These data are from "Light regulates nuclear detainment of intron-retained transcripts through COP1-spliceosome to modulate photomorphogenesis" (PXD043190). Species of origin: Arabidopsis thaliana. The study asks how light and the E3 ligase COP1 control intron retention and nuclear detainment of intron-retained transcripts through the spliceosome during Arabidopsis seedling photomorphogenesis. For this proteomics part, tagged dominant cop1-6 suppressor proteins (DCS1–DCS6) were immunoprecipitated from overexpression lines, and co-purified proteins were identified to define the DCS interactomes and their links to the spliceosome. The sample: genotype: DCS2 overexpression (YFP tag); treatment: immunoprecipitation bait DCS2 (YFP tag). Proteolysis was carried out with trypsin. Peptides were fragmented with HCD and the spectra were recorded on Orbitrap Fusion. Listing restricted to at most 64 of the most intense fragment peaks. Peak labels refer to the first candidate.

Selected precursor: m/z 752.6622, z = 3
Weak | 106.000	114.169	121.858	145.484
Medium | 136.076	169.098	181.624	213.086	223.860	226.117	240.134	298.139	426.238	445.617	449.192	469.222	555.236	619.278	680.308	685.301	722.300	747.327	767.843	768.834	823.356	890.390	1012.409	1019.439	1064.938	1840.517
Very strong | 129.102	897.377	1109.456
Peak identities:
| m/z | ion |
|---|---|
| 469.222 | y3 |
| 685.301 | y5 |
| 897.377 | y7 |
| 449.192 | y7++ |
| 1012.409 | y8 |
| 1109.456 | y9 |
| 555.236 | y9++ |
| 619.278 | y10++ |
| 767.843 | y13++ |
| 722.300 | b6 |
| 890.390 | b8 |
| 1019.439 | b9 |
| 680.308 | b12++ |
| 823.356 | y14-H2O++ |
| 226.117 | b2-H2O |
| 169.098 | PA internal |
| 213.086 | PD internal |
| 298.139 | EPA internal |
| 426.238 | PAEK internal |
| 136.076 | imm Y |
Best match: KDGEYEPAEKPDPDTDYMR
Match confidence: probable
Close rivals: none in contention
Mods: none | Theoretical neutral mass: 2254.9688 Da | Error: -1.8 ppm | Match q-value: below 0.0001 | Precursor neutral mass: 2254.965 Da